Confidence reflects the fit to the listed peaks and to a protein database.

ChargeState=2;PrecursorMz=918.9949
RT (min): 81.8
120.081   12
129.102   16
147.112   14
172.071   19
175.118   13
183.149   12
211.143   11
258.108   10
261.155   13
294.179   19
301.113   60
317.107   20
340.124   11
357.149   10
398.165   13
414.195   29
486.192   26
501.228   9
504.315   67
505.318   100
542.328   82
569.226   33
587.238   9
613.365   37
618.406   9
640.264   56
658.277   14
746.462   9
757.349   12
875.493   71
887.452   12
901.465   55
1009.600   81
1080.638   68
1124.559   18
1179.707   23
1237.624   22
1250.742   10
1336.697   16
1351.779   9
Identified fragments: 129.102 [y1-H2O] | 147.112 [y1] | 172.071 [b1] | 258.108 [internal-QE] | 261.155 [y2] | 340.124 [b3-NH3] | 357.149 [b3] | 486.192 [b4] | 542.328 [y5] | 569.226 [b5-H2O] | 587.238 [b5] | 613.365 [y6] | 640.264 [b6-H2O] | 658.277 [b6] | 757.349 [b7] | 1009.600 [y10] | 1080.638 [y11] | 1179.707 [y12] | 1250.742 [y13] | 1351.779 [y14]
Hits:
1. [Carbamyl]-QGQETAVAPSLVAPALNK - firm
PTMs: carbamylation on the N-terminus
Precursor mass error: +0.6 ppm
Matched intensity: 49%
Taxon: Homo sapiens
Measured neutral mass: 1835.975 Da
Residues the ladder does not order: G2-Q3, P9-V12, P14-L16

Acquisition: Material from Homo sapiens was analysed. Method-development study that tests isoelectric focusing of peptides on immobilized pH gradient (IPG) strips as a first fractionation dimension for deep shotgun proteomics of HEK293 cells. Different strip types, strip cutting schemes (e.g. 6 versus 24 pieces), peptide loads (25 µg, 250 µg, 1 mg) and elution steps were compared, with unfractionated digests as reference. Recorded for this sample: run type: fraction series; strain: HEK293; material: cells; dose: 1 mg peptide; fraction: 01. The enzyme used for digestion was trypsin. Frag. method: HCD.